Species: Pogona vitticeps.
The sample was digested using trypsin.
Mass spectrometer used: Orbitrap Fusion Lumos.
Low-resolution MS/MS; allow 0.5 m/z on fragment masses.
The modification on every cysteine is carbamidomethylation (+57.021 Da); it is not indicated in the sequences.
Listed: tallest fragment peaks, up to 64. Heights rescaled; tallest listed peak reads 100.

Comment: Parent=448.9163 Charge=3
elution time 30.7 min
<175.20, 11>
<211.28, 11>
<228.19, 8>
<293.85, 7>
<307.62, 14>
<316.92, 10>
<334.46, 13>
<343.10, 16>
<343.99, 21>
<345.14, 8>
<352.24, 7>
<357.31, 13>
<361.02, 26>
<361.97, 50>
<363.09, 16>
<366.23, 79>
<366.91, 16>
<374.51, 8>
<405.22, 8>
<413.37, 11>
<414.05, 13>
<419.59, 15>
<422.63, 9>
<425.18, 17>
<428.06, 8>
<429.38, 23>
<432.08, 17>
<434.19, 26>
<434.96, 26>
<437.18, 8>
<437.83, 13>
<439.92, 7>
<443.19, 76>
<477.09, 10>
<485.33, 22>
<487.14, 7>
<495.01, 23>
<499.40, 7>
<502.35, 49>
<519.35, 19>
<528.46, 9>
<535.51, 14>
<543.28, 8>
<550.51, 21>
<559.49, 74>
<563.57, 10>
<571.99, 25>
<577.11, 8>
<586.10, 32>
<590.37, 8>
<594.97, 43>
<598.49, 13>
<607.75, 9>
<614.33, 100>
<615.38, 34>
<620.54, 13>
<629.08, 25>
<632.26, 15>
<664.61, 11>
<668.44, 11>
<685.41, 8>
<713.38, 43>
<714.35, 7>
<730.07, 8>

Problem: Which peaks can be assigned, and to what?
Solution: y1 at 175.20; b2 at 228.19; b5^2+ or y5-H2O^2+ at 307.62; y5^2+ at 316.92; y6^2+ at 366.23; b7^2+ at 414.05; precursor-H2O^3+ at 443.19; b4 at 485.33; y8^2+ at 495.01; y4-NH3 at 502.35; y4 at 519.35; b9^2+ at 535.51; y9^2+ at 559.49; b10^2+ at 586.10; b5 at 614.33; b5 iso1 at 615.38; b6 at 713.38; b6 iso1 at 714.35

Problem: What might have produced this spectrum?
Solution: AREQEVISRTR 99%

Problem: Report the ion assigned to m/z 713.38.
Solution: What appears at m/z 713.38 is b6, namely the first 6 residues (AREQEV), charge 1+.

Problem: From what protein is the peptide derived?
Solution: Titin (TTN, A0ABM5EUM0), residues 492 to 502.

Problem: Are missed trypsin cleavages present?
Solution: Yes; the enzyme missed 2, after R2 and R9.

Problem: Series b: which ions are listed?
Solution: b2, b4, b5, b6, b7, b9 and b10.